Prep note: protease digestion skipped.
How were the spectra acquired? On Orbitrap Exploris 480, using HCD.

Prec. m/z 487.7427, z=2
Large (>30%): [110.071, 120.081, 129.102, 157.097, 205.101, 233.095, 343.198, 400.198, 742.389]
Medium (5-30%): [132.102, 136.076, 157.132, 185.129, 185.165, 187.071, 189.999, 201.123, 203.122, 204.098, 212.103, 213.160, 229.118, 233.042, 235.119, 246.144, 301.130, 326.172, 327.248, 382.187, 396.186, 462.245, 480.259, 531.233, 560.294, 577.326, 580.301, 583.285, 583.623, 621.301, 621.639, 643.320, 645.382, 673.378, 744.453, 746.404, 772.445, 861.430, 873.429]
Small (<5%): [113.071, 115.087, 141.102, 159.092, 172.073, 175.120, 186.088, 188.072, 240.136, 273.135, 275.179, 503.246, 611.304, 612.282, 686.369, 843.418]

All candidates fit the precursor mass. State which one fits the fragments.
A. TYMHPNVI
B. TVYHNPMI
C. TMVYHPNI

Option C: TMVYHPNI.

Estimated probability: 99%
Interpreted peaks:
110.071 → Imm-H
132.102 → y(1)
136.076 → Imm-Y
205.101 → a(2)
229.118 → y(2)-NH3
233.095 → b(2)
246.144 → y(2)
326.172 → y(3)-NH3
343.198 → y(3)
400.198 → internal VYH
462.245 → y(4)-H2O
480.259 → y(4)
643.320 → y(5)
742.389 → y(6)
873.429 → y(7)